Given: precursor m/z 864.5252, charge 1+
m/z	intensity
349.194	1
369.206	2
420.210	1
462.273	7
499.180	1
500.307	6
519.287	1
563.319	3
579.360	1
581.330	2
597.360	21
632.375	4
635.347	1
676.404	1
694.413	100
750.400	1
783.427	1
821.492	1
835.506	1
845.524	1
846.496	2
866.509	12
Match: LGPPPGLLT (confidence 60%) or GLPPPGLTI (confidence 30%)
The evidence is split between these peptides.
Neutral mass: 863.518 Da
Identified fragments, assuming the first: 462.27 b5; 500.31 y5; 519.29 b6; 597.36 y6; 632.38 b7; 676.40 y7-H2O; 694.41 y7

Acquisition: Organism: Homo sapiens. Experimental condition: material: pancreatic islets; clinical group: non-diabetic donor; treatment: none (untreated); extract: HLA class I-bound peptides (W6/32 immunoprecipitation). Proteolytic digestion was not part of the sample preparation. The instrument in this experiment was timsTOF SCP.